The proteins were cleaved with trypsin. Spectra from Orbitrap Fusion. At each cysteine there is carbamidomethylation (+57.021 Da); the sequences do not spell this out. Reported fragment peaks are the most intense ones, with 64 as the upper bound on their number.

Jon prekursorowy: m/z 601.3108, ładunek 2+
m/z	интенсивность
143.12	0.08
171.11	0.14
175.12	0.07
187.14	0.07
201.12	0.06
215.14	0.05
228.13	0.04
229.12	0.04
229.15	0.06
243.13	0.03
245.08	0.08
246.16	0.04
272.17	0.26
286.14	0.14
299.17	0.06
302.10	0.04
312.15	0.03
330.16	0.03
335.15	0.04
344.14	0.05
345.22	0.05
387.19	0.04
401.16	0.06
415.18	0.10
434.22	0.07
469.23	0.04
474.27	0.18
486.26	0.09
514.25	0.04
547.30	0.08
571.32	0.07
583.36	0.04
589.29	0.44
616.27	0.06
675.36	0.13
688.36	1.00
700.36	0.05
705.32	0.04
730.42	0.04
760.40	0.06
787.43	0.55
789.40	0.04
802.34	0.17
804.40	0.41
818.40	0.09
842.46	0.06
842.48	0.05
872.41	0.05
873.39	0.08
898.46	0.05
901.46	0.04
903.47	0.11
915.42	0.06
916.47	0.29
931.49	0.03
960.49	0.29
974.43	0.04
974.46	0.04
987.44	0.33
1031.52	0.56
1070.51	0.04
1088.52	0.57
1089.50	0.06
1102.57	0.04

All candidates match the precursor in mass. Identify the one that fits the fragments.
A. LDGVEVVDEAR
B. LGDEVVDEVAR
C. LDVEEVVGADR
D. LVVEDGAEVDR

The answer is B.

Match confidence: 90%
Annotated peaks: a2+ 143.12 | b2+ 171.11 | y1+ 175.12 | internal-EV-CO 201.12 | internal-EV 229.12 | internal-DE 245.08 | y2+ 246.16 | b3+ 286.14 | internal-GDE 302.10 | internal-DEV 344.14 | y3+ 345.22 | a4+ 387.19 | internal-GDEV 401.16 | b4+ 415.18 | y4+ 474.27 | a5+ 486.26 | b5+ 514.25 | y5+ 589.29 | y6+ 688.36 | y7+ 787.43 | y8-H2O+ 898.46 | y8+ 916.47 | y10-H2O+ 1070.51 | y10+ 1088.52